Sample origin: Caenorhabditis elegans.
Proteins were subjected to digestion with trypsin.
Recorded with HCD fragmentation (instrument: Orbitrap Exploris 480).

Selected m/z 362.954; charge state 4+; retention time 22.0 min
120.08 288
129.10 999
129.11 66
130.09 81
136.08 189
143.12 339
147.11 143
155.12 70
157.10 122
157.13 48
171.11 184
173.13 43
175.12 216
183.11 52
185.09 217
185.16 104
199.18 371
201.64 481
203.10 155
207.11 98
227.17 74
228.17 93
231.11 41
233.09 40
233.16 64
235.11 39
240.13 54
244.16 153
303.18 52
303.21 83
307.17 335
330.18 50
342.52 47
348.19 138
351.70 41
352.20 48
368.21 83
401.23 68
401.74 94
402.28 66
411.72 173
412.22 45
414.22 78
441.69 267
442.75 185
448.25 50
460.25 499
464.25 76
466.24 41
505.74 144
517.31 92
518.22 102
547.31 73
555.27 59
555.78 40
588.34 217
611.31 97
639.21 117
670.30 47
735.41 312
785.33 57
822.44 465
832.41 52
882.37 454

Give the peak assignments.
147.11: y1; 244.16: y2; 670.30: y5; 882.37: y7; 441.69: y7(2+); 505.74: y8(2+); 555.27: y9(2+); 227.17: b2; 129.10: y1-18; 130.09: y1-17; 199.18: a2

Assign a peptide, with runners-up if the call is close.
LLIVKPDC(+57.02)EHPK
Confidence: 99%

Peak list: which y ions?
y1, y2, y5, y7, y8 and y9.

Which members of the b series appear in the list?
b2.